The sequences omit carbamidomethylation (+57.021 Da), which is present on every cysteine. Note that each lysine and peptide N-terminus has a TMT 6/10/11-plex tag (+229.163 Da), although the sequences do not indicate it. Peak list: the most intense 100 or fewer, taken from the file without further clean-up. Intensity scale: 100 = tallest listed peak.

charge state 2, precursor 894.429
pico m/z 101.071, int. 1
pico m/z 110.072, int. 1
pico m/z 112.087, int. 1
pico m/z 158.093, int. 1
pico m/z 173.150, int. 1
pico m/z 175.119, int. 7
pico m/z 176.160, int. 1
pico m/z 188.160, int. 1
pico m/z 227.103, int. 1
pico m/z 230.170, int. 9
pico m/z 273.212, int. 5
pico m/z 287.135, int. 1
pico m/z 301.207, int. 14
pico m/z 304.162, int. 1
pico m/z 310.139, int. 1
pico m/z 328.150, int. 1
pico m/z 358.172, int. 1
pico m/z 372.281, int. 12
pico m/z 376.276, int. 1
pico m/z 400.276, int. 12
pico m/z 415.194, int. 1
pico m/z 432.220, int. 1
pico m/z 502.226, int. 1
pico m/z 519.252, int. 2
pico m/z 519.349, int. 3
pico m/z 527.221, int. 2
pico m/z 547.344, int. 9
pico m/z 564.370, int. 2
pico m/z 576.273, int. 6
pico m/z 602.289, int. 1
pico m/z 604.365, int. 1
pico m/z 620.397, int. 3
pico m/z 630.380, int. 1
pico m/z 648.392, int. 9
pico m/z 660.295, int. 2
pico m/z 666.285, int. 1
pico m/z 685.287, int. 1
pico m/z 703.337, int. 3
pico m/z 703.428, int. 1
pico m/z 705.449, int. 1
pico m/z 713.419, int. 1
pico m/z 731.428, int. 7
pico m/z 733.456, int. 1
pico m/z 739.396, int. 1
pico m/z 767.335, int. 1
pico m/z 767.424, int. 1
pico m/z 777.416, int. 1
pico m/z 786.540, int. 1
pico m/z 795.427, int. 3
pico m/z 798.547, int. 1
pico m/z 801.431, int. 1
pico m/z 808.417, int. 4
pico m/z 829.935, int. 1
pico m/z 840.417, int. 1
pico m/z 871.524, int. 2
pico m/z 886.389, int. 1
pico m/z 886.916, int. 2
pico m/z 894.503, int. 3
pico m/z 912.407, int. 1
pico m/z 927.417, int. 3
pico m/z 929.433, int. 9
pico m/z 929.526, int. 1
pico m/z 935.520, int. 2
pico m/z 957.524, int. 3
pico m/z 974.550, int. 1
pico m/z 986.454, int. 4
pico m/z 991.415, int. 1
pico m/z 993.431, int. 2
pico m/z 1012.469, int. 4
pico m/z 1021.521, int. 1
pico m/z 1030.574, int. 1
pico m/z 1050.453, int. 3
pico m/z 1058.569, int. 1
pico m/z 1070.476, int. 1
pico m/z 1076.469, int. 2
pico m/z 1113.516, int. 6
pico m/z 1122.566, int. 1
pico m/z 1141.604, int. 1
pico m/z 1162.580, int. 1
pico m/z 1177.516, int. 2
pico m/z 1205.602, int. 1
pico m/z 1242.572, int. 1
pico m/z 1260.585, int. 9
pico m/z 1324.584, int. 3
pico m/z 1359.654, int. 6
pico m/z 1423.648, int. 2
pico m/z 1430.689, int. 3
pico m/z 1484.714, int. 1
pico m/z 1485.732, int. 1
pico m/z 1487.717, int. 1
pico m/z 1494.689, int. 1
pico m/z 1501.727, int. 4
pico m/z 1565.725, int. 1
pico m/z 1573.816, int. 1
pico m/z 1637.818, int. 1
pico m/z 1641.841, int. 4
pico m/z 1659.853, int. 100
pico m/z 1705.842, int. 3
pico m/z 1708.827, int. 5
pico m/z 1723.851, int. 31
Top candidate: AVFTM[+15.9949]PETM[+15.9949]SQER
Posterior probability: 99%
Other possibilities: none
Modified residues: oxidation on M5 and oxidation on M9 | Monoisotopic mass: 1786.8433 Da | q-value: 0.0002 | Organism: Staphylococcus aureus | Precursor neutral mass: 1786.843 Da | Residues whose order the peaks leave open: P6-E7
Peaks accounted for: 101.071 = imm(Q); 112.087 = imm(R-NH3); 158.093 = y(1)-NH3; 175.119 = y(1); 230.170 = whole tag; 273.212 = a(1); 287.135 = y(2)-NH3; 301.207 = b(1); 304.162 = y(2); 310.139 = int(PET-H2O); 328.150 = int(PET); 372.281 = a(2); 400.276 = b(2); 415.194 = y(3)-NH3; 432.220 = y(3); 502.226 = y(4)-NH3; 519.252 = y(4); 519.349 = a(3); 547.344 = b(3); 602.289 = y(5)-CH4SO; 620.397 = a(4); 630.380 = b(4)-H2O; 648.392 = b(4); 666.285 = y(5); 703.337 = y(6)-CH4SO; 731.428 = b(5)-CH4SO; 767.335 = y(6); 777.416 = b(5)-H2O; 795.427 = b(5); 929.433 = y(8)-CH4SO; 957.524 = b(7)-CH4SO; 993.431 = y(8); 1021.521 = b(7); 1058.569 = b(8)-CH4SO; 1076.469 = y(9)-CH4SO; 1122.566 = b(8); 1177.516 = y(10)-CH4SO; 1205.602 = b(9)-CH4SO; 1324.584 = y(11)-CH4SO; 1423.648 = y(12)-CH4SO

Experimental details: Sample: Staphylococcus aureus. Sample details: tmt mix: ticagrelor doses and temperatures (2D thermal proteome profiling). Digestion protease: trypsin. The mass spectrometer used for acquisition was Q Exactive.